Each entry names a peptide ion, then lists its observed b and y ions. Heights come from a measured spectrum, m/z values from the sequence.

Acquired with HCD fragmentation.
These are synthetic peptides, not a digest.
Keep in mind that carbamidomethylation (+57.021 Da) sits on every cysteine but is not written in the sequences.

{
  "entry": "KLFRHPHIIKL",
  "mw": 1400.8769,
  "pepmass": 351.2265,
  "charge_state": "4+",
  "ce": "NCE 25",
  "peaks": {"132.102": [37, "y1"], "242.186": [18, "b2"], "243.686": [13, "y4 2+"], "260.197": [47, "y2"], "306.180": [4, "b7 3+"], "312.216": [9, "y5 2+"], "341.711": [24, "b5 2+"], "360.742": [53, "y6 2+"], "373.281": [33, "y3"], "387.573": [20, "y9 3+"], "390.237": [4, "b6 2+"], "425.268": [100, "y10 3+"], "458.767": [23, "b7 2+"], "486.365": [21, "y4"], "515.309": [13, "b8 2+"], "571.851": [17, "b9 2+"], "580.856": [41, "y9 2+"], "623.424": [10, "y5"], "682.415": [4, "b5"]}
}

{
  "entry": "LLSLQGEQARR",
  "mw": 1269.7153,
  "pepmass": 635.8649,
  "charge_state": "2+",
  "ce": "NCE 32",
  "peaks": {"175.119": [100, "y1"], "227.175": [50, "b2"], "314.207": [50, "b3"], "522.781": [50, "y9 2+"], "530.316": [25, "y4"], "579.323": [25, "y10 2+"], "1096.611": [50, "b10"]}
}

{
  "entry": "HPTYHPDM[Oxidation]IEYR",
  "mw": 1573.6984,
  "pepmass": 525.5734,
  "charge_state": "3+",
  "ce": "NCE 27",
  "peaks": {"175.119": [4, "y1"], "235.119": [20, "b2"], "318.648": [8, "b5 2+"], "338.182": [25, "y2"], "424.688": [11, "b7 2+"], "467.225": [5, "y3"], "470.216": [79, "y7 2+"], "499.230": [15, "b4"], "538.745": [8, "y8 2+"], "554.748": [3, "b9 2+"], "580.309": [7, "y4"], "619.269": [12, "b10 2+"], "620.277": [5, "y9 2+"], "636.289": [26, "b5"], "670.801": [10, "y10 2+"], "719.327": [100, "y11 2+"], "727.344": [11, "y5"], "842.371": [9, "y6"], "939.424": [22, "y7"], "1076.483": [3, "y8"]}
}